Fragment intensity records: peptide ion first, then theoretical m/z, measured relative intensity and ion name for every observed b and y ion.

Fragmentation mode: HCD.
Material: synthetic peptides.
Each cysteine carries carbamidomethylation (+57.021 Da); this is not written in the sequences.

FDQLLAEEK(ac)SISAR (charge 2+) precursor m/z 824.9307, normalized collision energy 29
peak_mz:175.12 y:50 annotation:y1
peak_mz:246.16 y:40 annotation:y2
peak_mz:263.10 y:90 annotation:b2
peak_mz:333.19 y:160 annotation:y3
peak_mz:391.16 y:460 annotation:b3
peak_mz:446.27 y:50 annotation:y4
peak_mz:504.25 y:180 annotation:b4
peak_mz:533.30 y:170 annotation:y5
peak_mz:617.33 y:60 annotation:b5
peak_mz:688.37 y:40 annotation:b6
peak_mz:703.41 y:160 annotation:y6
peak_mz:817.41 y:10 annotation:b7
peak_mz:832.45 y:210 annotation:y7
peak_mz:946.45 y:10 annotation:b8
peak_mz:961.49 y:450 annotation:y8
peak_mz:1032.53 y:999 annotation:y9
peak_mz:1145.62 y:589 annotation:y10
peak_mz:1258.70 y:170 annotation:y11
peak_mz:1386.76 y:10 annotation:y12

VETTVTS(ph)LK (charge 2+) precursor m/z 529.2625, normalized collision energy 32
peak_mz:147.11 y:160 annotation:y1
peak_mz:229.12 y:999 annotation:b2
peak_mz:260.20 y:150 annotation:y2
peak_mz:330.17 y:110 annotation:b3
peak_mz:364.68 y:40 annotation:y6^2+
peak_mz:427.20 y:80 annotation:y3
peak_mz:528.24 y:130 annotation:y4
peak_mz:627.31 y:170 annotation:y5
peak_mz:728.36 y:320 annotation:y6
peak_mz:829.41 y:759 annotation:y7
peak_mz:958.45 y:100 annotation:y8

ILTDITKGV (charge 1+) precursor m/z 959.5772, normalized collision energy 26
peak_mz:227.18 y:160 annotation:b2
peak_mz:303.20 y:440 annotation:y3
peak_mz:404.25 y:669 annotation:y4
peak_mz:443.25 y:999 annotation:b4
peak_mz:517.33 y:170 annotation:y5
peak_mz:556.33 y:639 annotation:b5
peak_mz:632.36 y:150 annotation:y6
peak_mz:657.38 y:519 annotation:b6
peak_mz:733.41 y:340 annotation:y7
peak_mz:785.48 y:669 annotation:b7
peak_mz:842.50 y:669 annotation:b8

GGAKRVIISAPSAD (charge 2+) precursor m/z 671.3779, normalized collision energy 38
peak_mz:134.04 y:100 annotation:y1
peak_mz:205.08 y:180 annotation:y2
peak_mz:292.11 y:170 annotation:y3
peak_mz:341.72 y:40 annotation:b7^2+
peak_mz:389.17 y:999 annotation:y4
peak_mz:398.26 y:50 annotation:b8^2+
peak_mz:441.78 y:40 annotation:b9^2+
peak_mz:460.20 y:90 annotation:y5
peak_mz:470.28 y:110 annotation:b5
peak_mz:477.30 y:130 annotation:b10^2+
peak_mz:525.82 y:100 annotation:b11^2+
peak_mz:569.35 y:120 annotation:b6
peak_mz:604.86 y:10 annotation:b13^2+
peak_mz:682.44 y:170 annotation:b7
peak_mz:795.52 y:230 annotation:b8
peak_mz:882.55 y:210 annotation:b9
peak_mz:953.59 y:789 annotation:b10
peak_mz:1028.57 y:20 annotation:y10
peak_mz:1137.67 y:30 annotation:b12

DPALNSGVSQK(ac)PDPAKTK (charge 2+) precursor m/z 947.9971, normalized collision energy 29
peak_mz:147.11 y:20 annotation:y1
peak_mz:213.09 y:160 annotation:b2
peak_mz:248.16 y:110 annotation:y2
peak_mz:284.12 y:859 annotation:b3
peak_mz:376.26 y:110 annotation:y3
peak_mz:397.21 y:270 annotation:b4
peak_mz:511.25 y:190 annotation:b5
peak_mz:544.35 y:929 annotation:y5
peak_mz:598.28 y:120 annotation:b6
peak_mz:655.30 y:110 annotation:b7
peak_mz:749.90 y:120 annotation:y14^2+
peak_mz:754.37 y:130 annotation:b8
peak_mz:756.43 y:549 annotation:y7
peak_mz:806.44 y:210 annotation:y15^2+
peak_mz:841.41 y:30 annotation:b9
peak_mz:841.96 y:30 annotation:y16^2+
peak_mz:890.48 y:999 annotation:y17^2+
peak_mz:926.53 y:120 annotation:y8
peak_mz:969.46 y:40 annotation:b10
peak_mz:1054.59 y:40 annotation:y9
peak_mz:1139.57 y:110 annotation:b11
peak_mz:1141.62 y:509 annotation:y10
peak_mz:1236.62 y:40 annotation:b12
peak_mz:1240.69 y:90 annotation:y11
peak_mz:1297.71 y:300 annotation:y12
peak_mz:1351.65 y:50 annotation:b13
peak_mz:1384.74 y:250 annotation:y13
peak_mz:1498.79 y:360 annotation:y14
peak_mz:1611.87 y:90 annotation:y15

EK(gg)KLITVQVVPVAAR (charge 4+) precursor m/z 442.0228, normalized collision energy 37
peak_mz:175.12 y:170 annotation:y1
peak_mz:246.16 y:20 annotation:y2
peak_mz:257.16 y:110 annotation:y5^2+
peak_mz:317.19 y:150 annotation:y3
peak_mz:356.23 y:30 annotation:y7^2+
peak_mz:414.25 y:20 annotation:b6^2+
peak_mz:416.26 y:120 annotation:y4
peak_mz:500.28 y:20 annotation:b3
peak_mz:513.31 y:999 annotation:y5
peak_mz:527.82 y:20 annotation:b8^2+
peak_mz:612.38 y:30 annotation:y6
peak_mz:613.37 y:40 annotation:b4
peak_mz:726.45 y:60 annotation:b5
peak_mz:827.50 y:70 annotation:b6
peak_mz:926.57 y:70 annotation:b7
peak_mz:1054.63 y:30 annotation:b8

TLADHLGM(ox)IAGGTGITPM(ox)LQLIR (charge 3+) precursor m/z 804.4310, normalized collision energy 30
peak_mz:175.12 y:130 annotation:y1
peak_mz:215.14 y:130 annotation:b2
peak_mz:288.20 y:60 annotation:y2
peak_mz:401.29 y:60 annotation:y3
peak_mz:428.21 y:100 annotation:b8^2+
peak_mz:443.76 y:559 annotation:y7^2+
peak_mz:484.75 y:60 annotation:b9^2+
peak_mz:494.29 y:260 annotation:y8^2+
peak_mz:520.27 y:30 annotation:b10^2+
peak_mz:529.35 y:120 annotation:y4
peak_mz:538.26 y:20 annotation:b5
peak_mz:548.78 y:20 annotation:b11^2+
peak_mz:577.29 y:30 annotation:b12^2+
peak_mz:627.81 y:70 annotation:b13^2+
peak_mz:642.43 y:80 annotation:y5
peak_mz:651.35 y:90 annotation:b6
peak_mz:656.32 y:90 annotation:b14^2+
peak_mz:708.37 y:40 annotation:b7
peak_mz:722.40 y:20 annotation:y14^2+
peak_mz:763.39 y:110 annotation:b16^2+
peak_mz:789.47 y:70 annotation:y6
peak_mz:855.40 y:220 annotation:b8
peak_mz:886.52 y:999 annotation:y7
peak_mz:968.49 y:190 annotation:b9
peak_mz:987.57 y:539 annotation:y8
peak_mz:1039.52 y:210 annotation:b10
peak_mz:1096.55 y:110 annotation:b11
peak_mz:1100.65 y:90 annotation:y9
peak_mz:1153.57 y:90 annotation:b12
peak_mz:1157.67 y:150 annotation:y10
peak_mz:1311.64 y:140 annotation:b14
peak_mz:1372.76 y:90 annotation:y13
peak_mz:1424.72 y:30 annotation:b15

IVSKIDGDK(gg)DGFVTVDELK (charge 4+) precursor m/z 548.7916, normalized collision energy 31
peak_mz:147.11 y:120 annotation:y1
peak_mz:213.16 y:260 annotation:b2
peak_mz:260.20 y:160 annotation:y2
peak_mz:300.19 y:20 annotation:b3
peak_mz:302.17 y:20 annotation:y5^2+
peak_mz:352.69 y:60 annotation:y6^2+
peak_mz:389.24 y:60 annotation:y3
peak_mz:402.23 y:40 annotation:y7^2+
peak_mz:428.29 y:40 annotation:b4
peak_mz:504.27 y:360 annotation:y4
peak_mz:541.37 y:40 annotation:b5
peak_mz:593.31 y:40 annotation:b10^2+
peak_mz:603.33 y:340 annotation:y5
peak_mz:621.82 y:30 annotation:b11^2+
peak_mz:660.67 y:40 annotation:y17^3+
peak_mz:693.69 y:50 annotation:y18^3+
peak_mz:695.35 y:90 annotation:b12^2+
peak_mz:704.38 y:999 annotation:y6
peak_mz:803.45 y:300 annotation:y7
peak_mz:826.39 y:50 annotation:y14^2+
peak_mz:828.45 y:40 annotation:b8
peak_mz:882.94 y:60 annotation:y15^2+
peak_mz:950.52 y:40 annotation:y8
peak_mz:1007.54 y:50 annotation:y9
peak_mz:1122.57 y:30 annotation:y10

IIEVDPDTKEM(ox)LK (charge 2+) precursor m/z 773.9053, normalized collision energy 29
peak_mz:147.11 y:60 annotation:y1
peak_mz:227.18 y:839 annotation:b2
peak_mz:260.20 y:40 annotation:y2
peak_mz:356.22 y:759 annotation:b3
peak_mz:407.23 y:40 annotation:y3
peak_mz:455.29 y:90 annotation:b4
peak_mz:489.25 y:390 annotation:y8^2+
peak_mz:536.27 y:80 annotation:y4
peak_mz:546.77 y:150 annotation:y9^2+
peak_mz:570.31 y:210 annotation:b5
peak_mz:596.30 y:170 annotation:y10^2+
peak_mz:660.82 y:430 annotation:y11^2+
peak_mz:664.37 y:60 annotation:y5
peak_mz:717.36 y:240 annotation:y12^2+
peak_mz:765.42 y:270 annotation:y6
peak_mz:880.44 y:60 annotation:y7
peak_mz:977.50 y:999 annotation:y8
peak_mz:1092.52 y:380 annotation:y9
peak_mz:1191.59 y:270 annotation:y10
peak_mz:1320.64 y:420 annotation:y11

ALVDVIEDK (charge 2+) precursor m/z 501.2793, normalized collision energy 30
peak_mz:185.13 y:899 annotation:b2
peak_mz:284.20 y:80 annotation:b3
peak_mz:399.22 y:90 annotation:b4
peak_mz:409.22 y:70 annotation:y7^2+
peak_mz:504.27 y:180 annotation:y4
peak_mz:603.33 y:280 annotation:y5
peak_mz:718.36 y:779 annotation:y6
peak_mz:817.43 y:999 annotation:y7
peak_mz:930.51 y:40 annotation:y8

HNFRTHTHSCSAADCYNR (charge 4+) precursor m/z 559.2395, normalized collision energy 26
peak_mz:175.12 y:100 annotation:y1
peak_mz:252.11 y:30 annotation:b2
peak_mz:289.16 y:140 annotation:y2
peak_mz:306.63 y:160 annotation:y4^2+
peak_mz:364.15 y:170 annotation:y5^2+
peak_mz:373.51 y:90 annotation:b9^3+
peak_mz:399.66 y:190 annotation:y6^2+
peak_mz:426.86 y:300 annotation:b10^3+
peak_mz:435.18 y:100 annotation:y7^2+
peak_mz:447.72 y:30 annotation:b7^2+
peak_mz:452.23 y:460 annotation:y3
peak_mz:455.87 y:749 annotation:b11^3+
peak_mz:479.55 y:669 annotation:b12^3+
peak_mz:503.23 y:410 annotation:b13^3+
peak_mz:516.25 y:220 annotation:b8^2+
peak_mz:541.57 y:799 annotation:b14^3+
peak_mz:594.91 y:90 annotation:b15^3+
peak_mz:602.23 y:20 annotation:y10^2+
peak_mz:612.26 y:639 annotation:y4
peak_mz:639.78 y:130 annotation:b10^2+
peak_mz:661.62 y:60 annotation:y16^3+
peak_mz:683.30 y:240 annotation:b11^2+
peak_mz:699.63 y:120 annotation:y17^3+
peak_mz:718.82 y:450 annotation:b12^2+
peak_mz:727.28 y:999 annotation:y5
peak_mz:754.33 y:240 annotation:b13^2+
peak_mz:798.32 y:919 annotation:y6
peak_mz:811.85 y:230 annotation:b14^2+
peak_mz:869.36 y:260 annotation:y7
peak_mz:891.86 y:30 annotation:b15^2+
peak_mz:894.43 y:20 annotation:b7
peak_mz:956.39 y:220 annotation:y8

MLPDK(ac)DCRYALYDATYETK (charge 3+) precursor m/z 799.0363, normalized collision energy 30
peak_mz:147.11 y:110 annotation:y1
peak_mz:245.13 y:150 annotation:b2
peak_mz:248.16 y:240 annotation:y2
peak_mz:377.20 y:50 annotation:y3
peak_mz:540.27 y:90 annotation:y4
peak_mz:641.31 y:100 annotation:y5
peak_mz:712.35 y:160 annotation:y6
peak_mz:827.38 y:350 annotation:y7
peak_mz:884.90 y:80 annotation:y14^2+
peak_mz:969.95 y:210 annotation:y15^2+
peak_mz:990.44 y:150 annotation:y8
peak_mz:1027.46 y:230 annotation:y16^2+
peak_mz:1075.99 y:999 annotation:y17^2+
peak_mz:1103.53 y:70 annotation:y9
peak_mz:1132.53 y:20 annotation:y18^2+
peak_mz:1174.56 y:40 annotation:y10
peak_mz:1653.76 y:20 annotation:y13

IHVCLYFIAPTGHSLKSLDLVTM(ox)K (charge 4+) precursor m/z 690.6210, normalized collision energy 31
peak_mz:147.11 y:170 annotation:y1
peak_mz:251.15 y:213 annotation:b2
peak_mz:294.15 y:128 annotation:y2
peak_mz:350.22 y:128 annotation:b3
peak_mz:393.70 y:64 annotation:b6^2+
peak_mz:395.20 y:255 annotation:y3
peak_mz:467.24 y:149 annotation:b7^2+
peak_mz:482.27 y:64 annotation:y13^3+
peak_mz:494.26 y:64 annotation:y4
peak_mz:510.25 y:149 annotation:b4
peak_mz:548.30 y:276 annotation:y15^3+
peak_mz:571.98 y:149 annotation:y16^3+
peak_mz:607.35 y:85 annotation:y5
peak_mz:623.33 y:404 annotation:b5
peak_mz:694.38 y:42 annotation:y12^2+
peak_mz:718.38 y:42 annotation:b19^3+
peak_mz:722.38 y:106 annotation:y6
peak_mz:722.90 y:106 annotation:y13^2+
peak_mz:773.42 y:149 annotation:y14^2+
peak_mz:786.40 y:701 annotation:b6
peak_mz:821.95 y:999 annotation:y15^2+
peak_mz:835.46 y:42 annotation:y7
peak_mz:857.46 y:404 annotation:y16^2+
peak_mz:914.01 y:191 annotation:y17^2+
peak_mz:922.49 y:128 annotation:y8
peak_mz:933.47 y:808 annotation:b7
peak_mz:987.54 y:128 annotation:y18^2+
peak_mz:1046.55 y:149 annotation:b8
peak_mz:1050.59 y:64 annotation:y9
peak_mz:1117.59 y:106 annotation:b9
peak_mz:1250.70 y:64 annotation:y11

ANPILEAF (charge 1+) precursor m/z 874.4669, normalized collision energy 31
peak_mz:186.09 y:649 annotation:b2
peak_mz:283.14 y:999 annotation:b3
peak_mz:396.22 y:919 annotation:b4
peak_mz:509.31 y:310 annotation:b5
peak_mz:638.35 y:420 annotation:b6
peak_mz:689.39 y:330 annotation:y6
peak_mz:709.39 y:250 annotation:b7